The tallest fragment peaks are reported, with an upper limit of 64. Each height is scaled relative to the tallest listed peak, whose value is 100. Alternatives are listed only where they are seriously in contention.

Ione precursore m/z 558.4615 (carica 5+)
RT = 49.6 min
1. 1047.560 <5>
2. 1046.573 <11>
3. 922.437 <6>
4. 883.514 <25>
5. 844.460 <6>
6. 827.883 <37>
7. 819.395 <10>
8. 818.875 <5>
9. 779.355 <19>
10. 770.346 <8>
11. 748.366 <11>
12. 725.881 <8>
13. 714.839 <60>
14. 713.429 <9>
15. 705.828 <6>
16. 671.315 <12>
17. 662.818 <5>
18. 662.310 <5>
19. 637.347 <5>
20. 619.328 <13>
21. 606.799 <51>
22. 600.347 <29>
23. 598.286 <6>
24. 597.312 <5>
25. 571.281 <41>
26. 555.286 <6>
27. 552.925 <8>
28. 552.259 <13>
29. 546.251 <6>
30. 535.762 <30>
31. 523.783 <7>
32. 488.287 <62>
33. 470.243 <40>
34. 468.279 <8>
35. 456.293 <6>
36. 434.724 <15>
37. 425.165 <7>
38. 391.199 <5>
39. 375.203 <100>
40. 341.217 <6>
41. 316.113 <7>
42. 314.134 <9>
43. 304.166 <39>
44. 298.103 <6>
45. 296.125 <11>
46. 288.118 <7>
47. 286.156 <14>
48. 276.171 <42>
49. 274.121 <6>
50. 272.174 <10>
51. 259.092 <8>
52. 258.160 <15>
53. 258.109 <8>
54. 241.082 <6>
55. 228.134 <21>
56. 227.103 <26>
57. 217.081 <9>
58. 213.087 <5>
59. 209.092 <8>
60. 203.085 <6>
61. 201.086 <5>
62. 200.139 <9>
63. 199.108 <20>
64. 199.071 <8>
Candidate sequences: {"[+57.0215]-FVALMEAGEEPESEAAMAAAEEHRR": "75%"}
Observed mass: 2787.271 Da
Marked peaks:
468.279: y3
434.724: y7^2+
470.243: y8^2+
535.762: y9^2+
571.281: y10^2+
606.799: y11^2+
671.315: y12^2+
714.839: y13^2+
779.355: y14^2+
827.883: y15^2+
552.259: y15^3+
304.166: b2
375.203: b3
488.287: b4
619.328: b5
748.366: b6
598.286: y11-NH3^2+
662.310: y12-H2O^2+
705.828: y13-H2O^2+
770.346: y14-H2O^2+
818.875: y15-H2O^2+
286.156: b2-H2O
276.171: a2
199.071: int ES-H2O
199.108: int EP-CO
201.086: int EA
203.085: int AM
209.092: int EP-H2O
217.081: int ES
227.103: int EP
241.082: int EE-H2O
258.109: int EAG
259.092: int EE
274.121: int AAM
288.118: int SEA
296.125: int PES-H2O
298.103: int GEE-H2O
314.134: int PES
316.113: int GEE

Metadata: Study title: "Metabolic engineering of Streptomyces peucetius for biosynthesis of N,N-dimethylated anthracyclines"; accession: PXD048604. Species: Streptomyces peucetius subsp. caesius. Protease: trypsin. Tandem mass spectra were obtained on Q Exactive HF by means of HCD fragmentation.